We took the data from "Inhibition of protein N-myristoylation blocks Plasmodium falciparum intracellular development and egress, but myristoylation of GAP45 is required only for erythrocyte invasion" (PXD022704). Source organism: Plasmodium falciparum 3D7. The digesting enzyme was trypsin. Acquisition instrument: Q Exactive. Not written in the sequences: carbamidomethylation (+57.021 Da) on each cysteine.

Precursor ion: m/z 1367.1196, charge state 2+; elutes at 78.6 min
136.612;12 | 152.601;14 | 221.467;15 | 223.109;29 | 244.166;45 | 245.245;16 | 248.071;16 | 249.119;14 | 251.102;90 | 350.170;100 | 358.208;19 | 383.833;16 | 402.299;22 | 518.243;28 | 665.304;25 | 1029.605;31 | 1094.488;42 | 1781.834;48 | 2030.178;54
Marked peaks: 244.166 is y2 +PK, 358.208 is y3 +N, 518.243 is y4 +C, 665.304 is y5 +F, 1094.488 is y9, 1781.834 is y15, 251.102 is b2 +SY, 350.170 is b3 +V, 223.109 is a2, 248.071 is int CS
Best hit: SYVLCSNQLDMSIQNSDLFCNPK
Confidence: 90%
Modifications: only the fixed ones | Precursor mass error: +0.1 ppm | Matched intensity: 69% | Neutral mass: 2732.225 Da | Order not fixed by the main ion series: S1-Y2, L4-Q8, L9-Q14, N15-L18, P22-K23